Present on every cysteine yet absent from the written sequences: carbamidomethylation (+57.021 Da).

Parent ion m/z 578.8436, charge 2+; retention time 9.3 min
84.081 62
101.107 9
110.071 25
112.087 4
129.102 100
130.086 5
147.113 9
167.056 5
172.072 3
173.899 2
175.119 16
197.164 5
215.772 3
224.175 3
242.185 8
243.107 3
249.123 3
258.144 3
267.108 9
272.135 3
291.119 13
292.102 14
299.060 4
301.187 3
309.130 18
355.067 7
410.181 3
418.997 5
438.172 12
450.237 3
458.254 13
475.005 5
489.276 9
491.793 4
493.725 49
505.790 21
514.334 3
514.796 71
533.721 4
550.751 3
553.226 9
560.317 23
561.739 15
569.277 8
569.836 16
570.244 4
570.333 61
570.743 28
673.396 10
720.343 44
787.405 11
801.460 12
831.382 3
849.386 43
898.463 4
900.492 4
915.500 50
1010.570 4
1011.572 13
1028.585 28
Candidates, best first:
1. KLNQLRQEK (99%)
Modified residues: none; Formula: C49H89N17O15; Theoretical neutral mass: 1155.6724 Da; Intensity explained: 55%; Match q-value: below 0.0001; Protein match: Coiled-coil domain-containing protein 6 (A0A7M7Q5J5); Protein positions: 121-129; Observed mass: 1155.673 Da
Peak identities: y1-H2O at 129.102, y8 2+ at 514.796, imm. K-NH3 at 84.081, prec-NH3 2+ at 570.333, y7 at 915.500, y8 at 1028.585, y4 at 560.317, b8 2+ at 505.790, prec-H2O 2+ at 569.836, y7 2+ at 458.254, y6 at 801.460, y5 at 673.396, y1 at 147.113, a1 at 101.107, b2 at 242.185, y1-NH3 at 130.086, b8 at 1010.570, imm. R-NH3 at 112.087, b2-H2O at 224.175, y2-H2O at 258.144

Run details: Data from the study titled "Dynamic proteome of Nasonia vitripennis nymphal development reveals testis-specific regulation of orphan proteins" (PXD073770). The sample comes from Nasonia vitripennis. Proteins were cut into peptides with trypsin. These spectra were measured on Q Exactive HF.